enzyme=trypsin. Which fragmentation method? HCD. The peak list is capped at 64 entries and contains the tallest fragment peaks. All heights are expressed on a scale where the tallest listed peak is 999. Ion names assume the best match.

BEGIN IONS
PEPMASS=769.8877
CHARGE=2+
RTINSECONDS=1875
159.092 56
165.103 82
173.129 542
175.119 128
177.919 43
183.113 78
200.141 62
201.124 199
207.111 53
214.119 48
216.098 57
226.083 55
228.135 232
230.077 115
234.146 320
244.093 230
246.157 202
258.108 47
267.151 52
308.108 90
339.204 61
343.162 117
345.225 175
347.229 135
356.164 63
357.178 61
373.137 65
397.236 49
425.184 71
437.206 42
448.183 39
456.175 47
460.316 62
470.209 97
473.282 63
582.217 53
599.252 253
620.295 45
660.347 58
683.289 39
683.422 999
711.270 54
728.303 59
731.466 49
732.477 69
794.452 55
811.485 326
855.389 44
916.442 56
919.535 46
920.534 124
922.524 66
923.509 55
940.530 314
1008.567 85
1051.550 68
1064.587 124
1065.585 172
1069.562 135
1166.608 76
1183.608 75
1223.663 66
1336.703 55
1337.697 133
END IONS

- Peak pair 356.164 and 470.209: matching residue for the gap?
  The spacing of 114.045 matches asparagine (N), whose residue mass is 114.043.

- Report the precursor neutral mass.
  1537.761 Da [(m/z − 1.00728) × 2].

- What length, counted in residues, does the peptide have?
  Residue count: 13.

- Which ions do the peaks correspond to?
  175.119 (y1), 246.157 (y2), 345.225 (y3), 473.282 (y4), 683.422 (y6), 811.485 (y7), 940.530 (y8), 1069.562 (y9), 1183.608 (y10), 356.164 (b3), 470.209 (b4), 599.252 (b5), 728.303 (b6), 794.452 (y7-NH3), 922.524 (y8-H2O), 923.509 (y8-NH3), 1051.550 (y9-H2O), 582.217 (b5-NH3), 711.270 (b6-NH3), 200.141 (LN-CO internal), 216.098 (NE-CO internal), 226.083 (NE-H2O internal), 228.135 (LN internal), 244.093 (NE internal), 258.108 (EQ internal), 339.204 (QPL internal), 357.178 (LNE internal), 373.137 (NEE internal)

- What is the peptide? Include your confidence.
  (-17.03)-QMLNEEQPLQVAR
Posterior probability: 0.99